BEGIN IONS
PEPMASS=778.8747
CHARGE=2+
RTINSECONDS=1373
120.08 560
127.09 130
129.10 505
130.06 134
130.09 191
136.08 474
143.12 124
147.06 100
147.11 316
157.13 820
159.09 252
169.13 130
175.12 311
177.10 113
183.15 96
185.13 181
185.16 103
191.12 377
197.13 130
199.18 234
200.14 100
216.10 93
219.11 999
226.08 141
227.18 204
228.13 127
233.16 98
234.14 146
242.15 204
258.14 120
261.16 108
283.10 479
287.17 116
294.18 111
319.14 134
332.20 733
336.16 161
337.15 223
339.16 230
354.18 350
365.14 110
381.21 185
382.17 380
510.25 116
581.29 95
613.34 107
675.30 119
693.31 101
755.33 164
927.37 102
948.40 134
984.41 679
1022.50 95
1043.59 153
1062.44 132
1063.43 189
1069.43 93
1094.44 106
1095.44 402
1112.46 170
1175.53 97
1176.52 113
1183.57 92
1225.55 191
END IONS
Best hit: AFLLQGGDC[+71.0371]AESFK 0.90
Modified residues: propionamide on C9; Formula: C69H105N17O22S; Monoisotopic mass: 1555.7341 Da; Error: +0.5 ppm; Intensity explained: 41%; Bond coverage: 10 of 13; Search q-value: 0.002; Residues whose order the peaks leave open: A1-F2, G6-D8
Explained peaks: 120.08 Imm-F; 129.10 y1-H2O; 130.09 y1-NH3; 147.11 y1; 191.12 a2; 219.11 b2; 294.18 y2; 332.20 b3; 381.21 y3; 510.25 y4; 581.29 y5; 613.34 b6-NH3; 755.33 y6; 984.41 y9; 1095.44 y10-NH3; 1112.46 y10; 1225.55 y11

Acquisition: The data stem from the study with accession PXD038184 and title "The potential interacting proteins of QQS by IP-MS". This one is from Arabidopsis thaliana. Conditions of this sample: material: anthers; time: flower stage 12-15; extract: immunoprecipitate. Protease for the digest: trypsin. The mass spectrometer used was LTQ, with HCD as the fragmentation method.